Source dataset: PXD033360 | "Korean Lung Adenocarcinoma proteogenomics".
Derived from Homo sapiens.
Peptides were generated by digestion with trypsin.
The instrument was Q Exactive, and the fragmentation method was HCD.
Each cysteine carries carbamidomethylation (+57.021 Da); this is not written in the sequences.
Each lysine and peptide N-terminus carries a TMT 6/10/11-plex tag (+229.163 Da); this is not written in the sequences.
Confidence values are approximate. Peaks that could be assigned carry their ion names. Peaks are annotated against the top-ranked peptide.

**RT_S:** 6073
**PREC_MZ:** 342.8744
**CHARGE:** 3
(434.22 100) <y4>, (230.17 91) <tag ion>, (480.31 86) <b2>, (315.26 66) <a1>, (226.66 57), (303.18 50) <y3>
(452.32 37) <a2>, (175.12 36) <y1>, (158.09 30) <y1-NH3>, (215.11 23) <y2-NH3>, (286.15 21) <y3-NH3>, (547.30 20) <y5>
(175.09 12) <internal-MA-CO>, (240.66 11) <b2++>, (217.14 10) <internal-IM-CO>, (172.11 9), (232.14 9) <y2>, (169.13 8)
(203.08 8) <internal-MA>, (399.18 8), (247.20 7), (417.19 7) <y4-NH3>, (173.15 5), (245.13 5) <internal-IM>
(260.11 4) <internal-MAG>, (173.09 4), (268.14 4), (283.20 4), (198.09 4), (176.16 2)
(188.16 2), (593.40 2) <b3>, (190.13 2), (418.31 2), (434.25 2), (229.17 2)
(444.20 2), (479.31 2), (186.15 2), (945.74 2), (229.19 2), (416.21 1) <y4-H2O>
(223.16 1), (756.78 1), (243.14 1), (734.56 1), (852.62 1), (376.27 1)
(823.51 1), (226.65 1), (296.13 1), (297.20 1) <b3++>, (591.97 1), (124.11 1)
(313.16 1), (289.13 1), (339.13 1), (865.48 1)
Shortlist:
- LHIMAGR [90%]
- IHLMAGR [5%]
The sequence fits with Ile and with Leu.
Share of listed intensity explained: 81%
Cleavages seen: 5 of 6
Measured neutral mass: 1025.601 Da